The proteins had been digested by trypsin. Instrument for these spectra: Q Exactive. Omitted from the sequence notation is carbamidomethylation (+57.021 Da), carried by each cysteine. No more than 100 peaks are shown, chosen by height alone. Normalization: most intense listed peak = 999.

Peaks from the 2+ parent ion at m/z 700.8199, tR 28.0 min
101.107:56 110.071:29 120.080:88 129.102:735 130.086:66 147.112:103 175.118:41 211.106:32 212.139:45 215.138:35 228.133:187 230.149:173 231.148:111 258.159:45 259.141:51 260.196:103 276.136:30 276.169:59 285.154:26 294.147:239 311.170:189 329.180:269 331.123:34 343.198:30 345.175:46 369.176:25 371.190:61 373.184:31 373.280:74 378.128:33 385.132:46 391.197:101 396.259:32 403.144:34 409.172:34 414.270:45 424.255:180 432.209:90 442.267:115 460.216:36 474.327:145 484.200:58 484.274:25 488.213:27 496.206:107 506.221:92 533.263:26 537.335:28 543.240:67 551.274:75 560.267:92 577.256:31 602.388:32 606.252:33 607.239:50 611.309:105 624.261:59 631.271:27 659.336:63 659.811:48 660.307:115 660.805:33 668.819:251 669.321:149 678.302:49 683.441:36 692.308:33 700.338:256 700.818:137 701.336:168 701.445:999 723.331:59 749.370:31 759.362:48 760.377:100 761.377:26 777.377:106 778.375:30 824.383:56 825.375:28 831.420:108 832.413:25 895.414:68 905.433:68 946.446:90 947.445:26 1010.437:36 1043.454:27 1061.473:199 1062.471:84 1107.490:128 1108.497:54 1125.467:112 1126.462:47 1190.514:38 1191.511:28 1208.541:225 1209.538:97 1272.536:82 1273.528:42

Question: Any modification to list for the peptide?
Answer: Yes, specifically oxidation on M11.

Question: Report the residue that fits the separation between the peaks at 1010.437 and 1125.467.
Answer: The gap equals 115.030 and corresponds to aspartate (D), which has a residue mass of 115.027.

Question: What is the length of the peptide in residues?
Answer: 12 residues in total.

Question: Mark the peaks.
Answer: 147.11 is y1 +K, 294.15 is y2 +M[Oxidation], 409.17 is y3 +D, 496.21 is y4 +S, 624.26 is y5 +Q, 723.33 is y6 +V, 824.38 is y7 +T, 895.41 is y8 +A, 1010.44 is y9 +D, 1125.47 is y10 +D, 1272.54 is y11 +F, 276.17 is b2 +KF, 391.20 is b3 +D, 506.22 is b4 +D, 577.26 is b5 +A, 678.30 is b6 +T, 777.38 is b7 +V, 905.43 is b8 +Q, 1107.49 is b10 +SD, 129.10 is y1-H2O, 130.09 is y1-NH3, 230.15 is y2-CH4SO, 276.14 is y2-H2O, 345.18 is y3-CH4SO, 432.21 is y4-CH4SO, 560.27 is y5-CH4SO, 606.25 is y5-H2O, 607.24 is y5-NH3, 659.34 is y6-CH4SO, 760.38 is y7-CH4SO, 831.42 is y8-CH4SO, 946.45 is y9-CH4SO, 1061.47 is y10-CH4SO, 1208.54 is y11-CH4SO, 258.16 is b2-H2O, 259.14 is b2-NH3, 373.18 is b3-H2O, 488.21 is b4-H2O, 759.36 is b7-H2O, 101.11 is a1, 668.82 is p-CH4SO 2+, 692.31 is p-NH3 2+, 700.82 is p 2+, 311.17 is int(TVQ-H2O), 329.18 is int(TVQ), 331.12 is int(QSD), 378.13 is int(FDD), 403.14 is int(DDAT), 120.08 is imm F, 669.32 is p-CH4SO 2+ isotope, 761.38 is y7-CH4SO isotope, 778.38 is b7 isotope, 947.45 is y9-CH4SO isotope, 1062.47 is y10-CH4SO isotope, 1108.50 is b10 isotope, 1126.46 is y10 isotope, 1209.54 is y11-CH4SO isotope

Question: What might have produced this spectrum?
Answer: {"KFDDATVQSDM[Oxidation]K": 0.99}

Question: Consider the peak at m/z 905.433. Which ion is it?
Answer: The signal at m/z 905.433 corresponds to b8, namely the first 8 residues (KFDDATVQ), charge 1+.

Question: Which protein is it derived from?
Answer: HSPA1s (MEDL_58909, A0A8S3UNB4), residues 247 to 258 (shared; other genes: 1).

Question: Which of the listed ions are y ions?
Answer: y1, y2, y3, y4, y5, y6, y7, y8, y9, y10 and y11.